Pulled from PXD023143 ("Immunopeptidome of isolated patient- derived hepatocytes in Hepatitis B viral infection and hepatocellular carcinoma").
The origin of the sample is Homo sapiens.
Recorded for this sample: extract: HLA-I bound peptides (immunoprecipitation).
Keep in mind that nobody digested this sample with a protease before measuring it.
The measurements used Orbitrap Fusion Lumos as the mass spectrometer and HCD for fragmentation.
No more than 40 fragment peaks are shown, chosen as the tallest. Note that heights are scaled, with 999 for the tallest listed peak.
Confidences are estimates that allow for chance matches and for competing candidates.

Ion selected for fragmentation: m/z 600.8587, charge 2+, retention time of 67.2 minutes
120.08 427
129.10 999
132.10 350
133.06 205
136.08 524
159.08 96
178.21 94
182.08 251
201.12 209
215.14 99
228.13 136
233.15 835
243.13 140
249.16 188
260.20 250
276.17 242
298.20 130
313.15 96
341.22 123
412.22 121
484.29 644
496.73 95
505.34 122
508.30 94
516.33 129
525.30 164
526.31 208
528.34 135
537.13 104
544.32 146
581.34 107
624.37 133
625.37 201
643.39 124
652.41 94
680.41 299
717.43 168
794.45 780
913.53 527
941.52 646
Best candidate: LRVDPVNFKL
Estimated probability: 0.99
Mods: none
Monoisotopic mass: 1199.7026 Da
Precursor mass error: +0.2 ppm
Cleavages seen: 7 of 9
Observed mass: 1199.703 Da
Peak identities: {"imm F": 120.08, "y1": 132.10, "y2": 260.20, "internal-FK": 276.17, "b4": 484.29, "b9-H2O^2+": 526.31, "y9^2+": 544.32, "b5": 581.34, "a6": 652.41, "b6": 680.41, "y6": 717.43, "b7": 794.45, "a8": 913.53, "b8": 941.52}